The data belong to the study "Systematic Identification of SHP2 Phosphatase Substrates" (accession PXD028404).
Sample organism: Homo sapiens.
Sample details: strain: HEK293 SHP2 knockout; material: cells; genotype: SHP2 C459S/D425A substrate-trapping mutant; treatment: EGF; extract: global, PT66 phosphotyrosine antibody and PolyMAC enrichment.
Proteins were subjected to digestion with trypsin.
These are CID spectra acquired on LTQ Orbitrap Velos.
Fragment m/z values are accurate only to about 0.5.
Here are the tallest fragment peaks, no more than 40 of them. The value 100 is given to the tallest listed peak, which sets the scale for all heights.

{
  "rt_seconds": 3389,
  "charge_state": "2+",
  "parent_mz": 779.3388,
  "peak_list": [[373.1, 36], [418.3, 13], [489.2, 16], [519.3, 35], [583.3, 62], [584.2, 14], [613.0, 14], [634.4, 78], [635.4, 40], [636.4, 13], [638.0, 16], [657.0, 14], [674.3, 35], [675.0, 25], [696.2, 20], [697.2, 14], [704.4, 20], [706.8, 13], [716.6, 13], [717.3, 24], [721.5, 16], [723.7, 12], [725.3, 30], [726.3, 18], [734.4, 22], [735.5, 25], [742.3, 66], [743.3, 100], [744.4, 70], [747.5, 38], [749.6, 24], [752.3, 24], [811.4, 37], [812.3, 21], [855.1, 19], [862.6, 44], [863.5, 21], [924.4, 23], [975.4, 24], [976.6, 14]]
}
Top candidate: [Gln->pyro-Glu]-QVEY[Phospho]LDLDLDSGK
Match probability: 0.99
Mods: cyclisation to pyroglutamate on the N-terminus and phosphorylation on Y4
Monoisotopic mass: 1556.6647 Da
Bonds covered: 6 of 12
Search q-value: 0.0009
Neutral mass: 1556.663 Da
Matched peaks:
* 519.3 = y5
* 634.4 = y6
* 747.5 = y7
* 862.6 = y8
* 674.3 = y11^2+
* 583.3 = b4
* 811.4 = b6
* 924.4 = b7
* 584.2 = b4 iso1
* 635.4 = y6 iso1
* 812.3 = b6 iso1
* 863.5 = y8 iso1